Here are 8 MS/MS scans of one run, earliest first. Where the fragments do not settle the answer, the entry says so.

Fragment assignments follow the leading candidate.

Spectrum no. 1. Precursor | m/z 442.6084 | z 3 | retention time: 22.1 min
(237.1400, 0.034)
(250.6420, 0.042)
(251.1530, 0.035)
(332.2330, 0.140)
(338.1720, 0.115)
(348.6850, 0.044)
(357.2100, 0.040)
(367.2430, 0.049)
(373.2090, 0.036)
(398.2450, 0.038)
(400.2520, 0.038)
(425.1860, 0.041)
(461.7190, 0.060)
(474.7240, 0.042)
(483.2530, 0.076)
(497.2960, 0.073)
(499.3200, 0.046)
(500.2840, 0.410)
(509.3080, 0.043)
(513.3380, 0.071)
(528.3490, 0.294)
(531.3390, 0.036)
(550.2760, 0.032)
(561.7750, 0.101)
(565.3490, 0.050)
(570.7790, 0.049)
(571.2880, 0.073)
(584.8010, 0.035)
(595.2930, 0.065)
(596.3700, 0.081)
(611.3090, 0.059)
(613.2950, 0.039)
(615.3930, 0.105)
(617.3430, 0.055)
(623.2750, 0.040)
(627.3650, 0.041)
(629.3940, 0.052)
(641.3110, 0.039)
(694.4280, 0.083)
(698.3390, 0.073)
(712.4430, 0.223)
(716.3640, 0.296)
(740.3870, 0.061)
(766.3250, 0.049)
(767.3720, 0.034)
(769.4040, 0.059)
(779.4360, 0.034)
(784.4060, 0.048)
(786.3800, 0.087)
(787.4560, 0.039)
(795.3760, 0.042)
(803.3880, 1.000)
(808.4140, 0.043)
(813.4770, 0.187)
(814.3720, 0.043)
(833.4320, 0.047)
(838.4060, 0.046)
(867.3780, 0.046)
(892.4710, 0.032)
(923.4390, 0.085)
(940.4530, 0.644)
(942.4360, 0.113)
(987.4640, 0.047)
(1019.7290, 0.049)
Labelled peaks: 528.3490 y(5), 712.4430 y(7), 813.4770 y(8), 332.2330 y(3), 615.3930 y(6), 694.4280 y(7)-H2O, 596.3700 b(6)-H2O, 513.3380 b(5), 398.2450 y(8)-H2O++
Peptide call: LKATVTPSPVKGK
Conf.: 90%
Alternative assignments: none close
PTMs: none; Formula: C60H108N16O17

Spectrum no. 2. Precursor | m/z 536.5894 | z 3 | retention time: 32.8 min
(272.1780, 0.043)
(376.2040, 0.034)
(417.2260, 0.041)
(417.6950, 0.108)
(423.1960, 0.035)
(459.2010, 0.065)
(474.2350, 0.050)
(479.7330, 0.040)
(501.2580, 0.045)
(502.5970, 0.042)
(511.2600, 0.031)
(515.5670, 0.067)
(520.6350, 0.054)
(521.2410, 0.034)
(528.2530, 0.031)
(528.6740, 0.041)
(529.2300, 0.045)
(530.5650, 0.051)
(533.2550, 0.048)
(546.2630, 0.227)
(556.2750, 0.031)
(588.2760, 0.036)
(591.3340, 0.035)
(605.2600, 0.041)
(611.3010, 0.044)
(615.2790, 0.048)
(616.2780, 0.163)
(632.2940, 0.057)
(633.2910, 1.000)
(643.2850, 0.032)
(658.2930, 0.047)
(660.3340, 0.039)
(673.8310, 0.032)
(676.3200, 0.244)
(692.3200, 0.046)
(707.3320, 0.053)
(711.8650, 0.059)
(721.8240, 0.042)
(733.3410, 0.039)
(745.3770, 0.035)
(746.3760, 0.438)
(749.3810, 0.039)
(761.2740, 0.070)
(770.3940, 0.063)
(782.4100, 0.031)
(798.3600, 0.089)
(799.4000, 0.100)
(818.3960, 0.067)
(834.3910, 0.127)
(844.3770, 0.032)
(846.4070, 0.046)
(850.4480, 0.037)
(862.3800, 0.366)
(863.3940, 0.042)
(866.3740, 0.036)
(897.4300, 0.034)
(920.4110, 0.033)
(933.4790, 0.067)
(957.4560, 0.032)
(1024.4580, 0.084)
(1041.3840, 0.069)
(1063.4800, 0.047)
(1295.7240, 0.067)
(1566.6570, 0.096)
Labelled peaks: 633.2910 y(5), 746.3760 y(6), 862.3800 b(7), 676.3200 b(6), 546.2630 y(4), 616.2780 y(5)-NH3, 834.3910 a(7), 615.2790 y(5)-H2O, 658.2930 b(6)-H2O, 529.2300 y(4)-NH3, 417.2260 y(3), 479.7330 b(8)-NH3++, 733.3410 y(11)++, 957.4560 b(8)-H2O, 844.3770 b(7)-H2O, 511.2600 b(5)-CH4SO, 528.2530 y(4)-H2O
Peptide call: AAM(+15.99)RETWLSENQR
Conf.: 99%
Alternative assignments: none close
PTMs: oxidation on M3; Formula: C66H106N22O23S

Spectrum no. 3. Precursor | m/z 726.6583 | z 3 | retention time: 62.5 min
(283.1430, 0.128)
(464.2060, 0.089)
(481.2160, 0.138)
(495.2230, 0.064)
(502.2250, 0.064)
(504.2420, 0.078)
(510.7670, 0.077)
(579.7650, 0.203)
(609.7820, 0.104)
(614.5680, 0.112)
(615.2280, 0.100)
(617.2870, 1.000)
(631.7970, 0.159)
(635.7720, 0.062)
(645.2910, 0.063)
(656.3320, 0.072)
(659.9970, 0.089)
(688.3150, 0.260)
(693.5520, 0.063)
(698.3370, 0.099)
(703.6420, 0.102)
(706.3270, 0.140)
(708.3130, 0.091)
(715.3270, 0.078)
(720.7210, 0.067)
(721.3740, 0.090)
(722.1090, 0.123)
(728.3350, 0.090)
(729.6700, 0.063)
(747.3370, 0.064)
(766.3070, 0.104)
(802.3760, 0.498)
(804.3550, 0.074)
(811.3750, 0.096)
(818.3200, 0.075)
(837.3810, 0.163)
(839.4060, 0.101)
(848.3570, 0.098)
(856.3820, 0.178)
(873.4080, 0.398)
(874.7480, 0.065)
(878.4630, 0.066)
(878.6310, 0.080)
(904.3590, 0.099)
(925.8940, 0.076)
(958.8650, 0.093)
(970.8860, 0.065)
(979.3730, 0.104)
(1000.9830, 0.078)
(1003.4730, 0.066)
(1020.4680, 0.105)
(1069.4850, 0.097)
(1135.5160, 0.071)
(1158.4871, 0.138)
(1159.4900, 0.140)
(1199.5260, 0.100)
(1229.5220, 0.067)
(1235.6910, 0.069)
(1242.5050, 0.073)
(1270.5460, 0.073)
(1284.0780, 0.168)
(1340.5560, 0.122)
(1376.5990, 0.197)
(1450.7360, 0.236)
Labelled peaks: 617.2870 y(5), 802.3760 y(7), 873.4080 y(8), 688.3150 y(6), 1376.5990 b(12), 856.3820 y(8)-NH3, 837.3810 b(7)-H2O, 1159.4900 b(10) isotope, 1158.4871 b(10), 283.1430 a(2), 1020.4680 y(9), 609.7820 y(11)-H2O++, 925.8940 y(17)-NH3++, 1135.5160 y(10), 502.2250 y(4)-H2O
Peptide call: FYQTSVESTDFANAPEESR
Conf.: 90%
Alternative assignments: none close
PTMs: none; Formula: C94H136N24O36

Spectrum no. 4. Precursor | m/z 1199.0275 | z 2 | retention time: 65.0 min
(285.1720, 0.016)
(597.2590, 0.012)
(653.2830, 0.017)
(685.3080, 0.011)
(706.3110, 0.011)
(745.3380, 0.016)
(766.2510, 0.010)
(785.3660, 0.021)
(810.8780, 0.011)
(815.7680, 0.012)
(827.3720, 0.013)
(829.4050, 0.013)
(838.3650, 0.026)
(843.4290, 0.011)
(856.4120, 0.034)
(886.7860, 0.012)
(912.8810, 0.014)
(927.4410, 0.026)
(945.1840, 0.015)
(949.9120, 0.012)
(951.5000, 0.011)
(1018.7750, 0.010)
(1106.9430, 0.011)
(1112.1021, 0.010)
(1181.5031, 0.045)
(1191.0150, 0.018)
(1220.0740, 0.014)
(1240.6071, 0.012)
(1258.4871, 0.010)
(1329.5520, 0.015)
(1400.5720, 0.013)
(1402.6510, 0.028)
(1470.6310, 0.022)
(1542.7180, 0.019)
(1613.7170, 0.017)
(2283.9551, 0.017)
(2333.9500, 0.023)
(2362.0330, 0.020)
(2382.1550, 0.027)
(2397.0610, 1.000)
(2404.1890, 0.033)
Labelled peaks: 2397.0610 parent, 1181.5031 y(11), 856.4120 b(11), 1402.6510 b(17), 927.4410 b(12), 1470.6310 y(14), 785.3660 b(10), 1542.7180 b(19)-H2O, 949.9120 y(20)++
Peptide call: GEAVAASGAAAAAAFGESAGQM(+15.99)SNER
Conf.: 60%
Alternative assignments: none close

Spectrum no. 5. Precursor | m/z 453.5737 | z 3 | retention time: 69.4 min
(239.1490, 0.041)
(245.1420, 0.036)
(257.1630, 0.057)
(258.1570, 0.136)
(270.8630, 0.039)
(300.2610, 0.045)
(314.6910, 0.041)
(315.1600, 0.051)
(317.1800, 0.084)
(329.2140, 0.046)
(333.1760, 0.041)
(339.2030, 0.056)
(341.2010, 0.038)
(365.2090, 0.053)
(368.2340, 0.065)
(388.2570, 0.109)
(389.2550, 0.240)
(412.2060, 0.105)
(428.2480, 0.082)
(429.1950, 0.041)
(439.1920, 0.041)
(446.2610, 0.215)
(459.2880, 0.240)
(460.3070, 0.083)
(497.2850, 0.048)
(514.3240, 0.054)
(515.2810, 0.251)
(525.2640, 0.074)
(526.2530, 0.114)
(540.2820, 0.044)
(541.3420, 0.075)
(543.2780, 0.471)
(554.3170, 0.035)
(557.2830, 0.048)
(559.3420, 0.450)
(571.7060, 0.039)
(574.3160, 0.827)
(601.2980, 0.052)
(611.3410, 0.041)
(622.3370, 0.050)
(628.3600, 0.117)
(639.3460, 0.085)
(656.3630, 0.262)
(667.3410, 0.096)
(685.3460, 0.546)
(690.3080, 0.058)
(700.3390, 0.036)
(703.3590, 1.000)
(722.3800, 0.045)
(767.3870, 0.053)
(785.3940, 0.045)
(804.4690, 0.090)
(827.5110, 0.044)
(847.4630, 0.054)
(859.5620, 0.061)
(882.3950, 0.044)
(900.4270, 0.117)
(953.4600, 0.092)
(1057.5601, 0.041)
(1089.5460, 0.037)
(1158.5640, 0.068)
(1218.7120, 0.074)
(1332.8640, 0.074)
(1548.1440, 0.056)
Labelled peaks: 703.3590 y(7), 574.3160 y(6), 685.3460 y(7)-H2O, 656.3630 b(6), 459.2880 y(5), 628.3600 a(6), 900.4270 b(8), 388.2570 y(4), 953.4600 b(9)-H2O, 639.3460 b(6)-NH3, 767.3870 b(7)-H2O, 557.2830 y(6)-NH3, 785.3940 b(7)
Peptide call: LLATEQEDAAVAK
Conf.: 90%
Alternative assignments: none close
PTMs: none; Formula: C58H99N15O22

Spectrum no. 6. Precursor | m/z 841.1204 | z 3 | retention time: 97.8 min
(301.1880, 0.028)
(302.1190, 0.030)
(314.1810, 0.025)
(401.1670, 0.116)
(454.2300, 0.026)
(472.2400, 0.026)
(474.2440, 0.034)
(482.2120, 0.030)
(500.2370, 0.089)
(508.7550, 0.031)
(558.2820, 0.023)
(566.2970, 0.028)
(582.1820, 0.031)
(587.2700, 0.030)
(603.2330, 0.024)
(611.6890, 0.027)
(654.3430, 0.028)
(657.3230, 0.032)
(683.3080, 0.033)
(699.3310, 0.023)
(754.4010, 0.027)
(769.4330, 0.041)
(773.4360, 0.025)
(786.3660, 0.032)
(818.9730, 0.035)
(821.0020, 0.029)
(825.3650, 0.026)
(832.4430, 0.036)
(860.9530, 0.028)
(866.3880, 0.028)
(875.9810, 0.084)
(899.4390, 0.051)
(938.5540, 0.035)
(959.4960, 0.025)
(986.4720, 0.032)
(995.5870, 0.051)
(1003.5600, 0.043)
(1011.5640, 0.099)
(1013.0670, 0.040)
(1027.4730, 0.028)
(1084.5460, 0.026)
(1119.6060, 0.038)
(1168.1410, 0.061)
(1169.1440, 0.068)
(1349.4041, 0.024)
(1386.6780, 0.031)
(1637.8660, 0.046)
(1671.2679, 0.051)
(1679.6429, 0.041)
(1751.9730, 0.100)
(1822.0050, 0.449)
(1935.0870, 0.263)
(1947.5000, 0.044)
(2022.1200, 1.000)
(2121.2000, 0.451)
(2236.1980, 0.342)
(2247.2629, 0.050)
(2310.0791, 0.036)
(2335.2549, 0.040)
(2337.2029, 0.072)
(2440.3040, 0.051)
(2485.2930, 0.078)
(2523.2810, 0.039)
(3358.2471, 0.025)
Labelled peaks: 2022.1200 y(20), 2121.2000 y(21), 1822.0050 y(18), 2236.1980 y(22), 1935.0870 y(19), 401.1670 b(4), 1011.5640 y(20)++, 500.2370 b(5), 875.9810 y(17)++, 1168.1410 y(23)++, 995.5870 y(10), 769.4330 y(15)++, 2335.2549 y(23), 938.5540 y(9), 818.9730 y(16)++, 587.2700 b(6), 301.1880 y(3), 472.2400 a(5)
Peptide call: GEVDVSLANVEGDLKGPALDIKGPK
Conf.: 99%
Alternative assignments: none close
PTMs: none; Formula: C110H185N29O38

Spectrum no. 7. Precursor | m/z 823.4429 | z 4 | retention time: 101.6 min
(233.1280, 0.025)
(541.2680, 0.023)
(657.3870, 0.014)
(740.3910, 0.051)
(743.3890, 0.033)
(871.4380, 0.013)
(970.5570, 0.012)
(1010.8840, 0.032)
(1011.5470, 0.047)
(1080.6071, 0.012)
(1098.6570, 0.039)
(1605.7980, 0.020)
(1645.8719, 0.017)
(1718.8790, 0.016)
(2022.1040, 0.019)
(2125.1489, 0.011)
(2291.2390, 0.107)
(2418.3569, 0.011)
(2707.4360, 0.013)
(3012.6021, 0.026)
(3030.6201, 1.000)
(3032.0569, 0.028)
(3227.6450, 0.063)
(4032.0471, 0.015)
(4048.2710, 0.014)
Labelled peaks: 3030.6201 y(28), 2291.2390 y(20), 1011.5470 y(17)++, 1098.6570 y(9), 743.3890 y(6), 1010.8840 y(28)+++, 3012.6021 y(28)-H2O, 233.1280 a(2), 2022.1040 y(17), 1645.8719 parent++, 1718.8790 b(17)-H2O, 970.5570 y(8)
Peptide call: M(+15.99)IPGGLSEAKPATPEIQEIVDKVKPQLEEK
Conf.: 60%
Alternative assignments: none close

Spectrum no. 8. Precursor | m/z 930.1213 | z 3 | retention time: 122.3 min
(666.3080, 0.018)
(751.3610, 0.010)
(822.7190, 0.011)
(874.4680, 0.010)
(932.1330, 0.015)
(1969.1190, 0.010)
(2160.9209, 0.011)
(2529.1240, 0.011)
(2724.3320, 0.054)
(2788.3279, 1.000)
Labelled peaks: 666.3080 b(11)++, 2529.1240 b(22), 751.3610 b(13)++
Peptide call: (+42.01)-M(+15.99)DSGRDFLTLHGLQDDEDLQALLK
Conf.: 60%
Alternative assignments: none close

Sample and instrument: The sample was taken from Homo sapiens. Sample details: material: esophageal biopsy. The peptides result from digestion with trypsin. Measured on timsTOF Pro 2.